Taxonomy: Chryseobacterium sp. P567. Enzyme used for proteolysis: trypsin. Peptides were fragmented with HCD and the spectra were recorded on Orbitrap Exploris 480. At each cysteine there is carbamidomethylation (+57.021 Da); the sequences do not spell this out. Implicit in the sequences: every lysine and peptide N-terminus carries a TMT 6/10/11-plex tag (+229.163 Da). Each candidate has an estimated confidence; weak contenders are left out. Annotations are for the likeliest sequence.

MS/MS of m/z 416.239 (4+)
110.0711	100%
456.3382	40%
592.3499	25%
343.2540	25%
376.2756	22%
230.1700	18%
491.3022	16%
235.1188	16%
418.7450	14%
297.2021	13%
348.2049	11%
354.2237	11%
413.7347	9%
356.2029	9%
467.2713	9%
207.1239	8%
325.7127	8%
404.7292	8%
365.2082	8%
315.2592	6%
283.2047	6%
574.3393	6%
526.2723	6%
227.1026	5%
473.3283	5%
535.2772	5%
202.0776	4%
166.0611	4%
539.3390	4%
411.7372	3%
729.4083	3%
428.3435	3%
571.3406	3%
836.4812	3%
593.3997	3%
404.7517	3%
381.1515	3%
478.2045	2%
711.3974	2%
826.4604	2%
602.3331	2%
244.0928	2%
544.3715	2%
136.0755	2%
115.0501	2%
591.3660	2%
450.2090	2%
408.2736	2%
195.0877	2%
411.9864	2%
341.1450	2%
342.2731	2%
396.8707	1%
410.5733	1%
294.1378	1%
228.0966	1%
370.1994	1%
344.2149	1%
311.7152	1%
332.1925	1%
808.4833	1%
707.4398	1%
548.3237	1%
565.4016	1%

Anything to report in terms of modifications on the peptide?
No, nothing to report.

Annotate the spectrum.
376.2756 → y1 +K
491.3022 → y2 +D
592.3499 → y3 +T
729.4083 → y4 +H
365.2082 → y4^2
826.4604 → y5 +P
413.7347 → y5^2
535.2772 → y8^2 +GGE
343.2540 → b1 +I
456.3382 → b2 +L
593.3997 → b3 +H
297.2021 → b3^2
325.7127 → b4^2 +G
707.4398 → b5 +G
354.2237 → b5^2
836.4812 → b6 +E
418.7450 → b6^2
467.2713 → b7^2 +P
574.3393 → y3-18
711.3974 → y4-18
356.2029 → y4-18^2
404.7292 → y5-18^2
526.2723 → y8-18^2
315.2592 → a1
428.3435 → a2
565.4016 → a3
808.4833 → a6
411.7372 → prec-18^4
411.9864 → prec-17^4
115.0501 → int GG
195.0877 → int HG
207.1239 → int PH-28
227.1026 → int EP
235.1188 → int PH
244.0928 → int GGE
341.1450 → int GGEP
381.1515 → int HGGE
110.0711 → immonium H
230.1700 → cleaved tag

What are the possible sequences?
ILHGGEPHTDK
ID confidence: 0.99

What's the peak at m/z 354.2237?
m/z 354.2237 is b5^2: the first 5 residues (ILHGG), charge 2+.